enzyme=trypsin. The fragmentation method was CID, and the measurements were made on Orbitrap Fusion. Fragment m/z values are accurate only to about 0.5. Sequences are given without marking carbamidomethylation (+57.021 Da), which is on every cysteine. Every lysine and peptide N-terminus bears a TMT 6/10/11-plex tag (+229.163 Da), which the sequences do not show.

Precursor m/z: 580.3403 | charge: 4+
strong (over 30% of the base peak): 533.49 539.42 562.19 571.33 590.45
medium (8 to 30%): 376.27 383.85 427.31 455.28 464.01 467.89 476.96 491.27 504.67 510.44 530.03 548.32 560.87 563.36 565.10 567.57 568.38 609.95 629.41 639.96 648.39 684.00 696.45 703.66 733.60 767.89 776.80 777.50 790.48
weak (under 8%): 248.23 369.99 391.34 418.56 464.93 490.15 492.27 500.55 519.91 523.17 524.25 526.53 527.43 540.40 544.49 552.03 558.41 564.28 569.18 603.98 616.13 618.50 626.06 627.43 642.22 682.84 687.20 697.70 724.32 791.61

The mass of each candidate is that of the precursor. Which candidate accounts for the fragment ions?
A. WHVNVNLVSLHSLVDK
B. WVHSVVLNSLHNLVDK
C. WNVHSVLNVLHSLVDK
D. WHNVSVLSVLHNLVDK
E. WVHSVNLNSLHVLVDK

It's C: WNVHSVLNVLHSLVDK.

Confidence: 99%
Annotated peaks: b7^2 533.49, b12^3 539.42, y3 or b8^2 590.45, b9^2 639.96, y2 491.27, b3 629.41, y1 376.27, b10^2 696.45, y5 790.48, b5^2 427.31, b4^2 383.85, y10^2 684.00, y11^2 733.60, b6^2 476.96, y9^2 627.43, y2 isotope 492.27, y5 isotope 791.61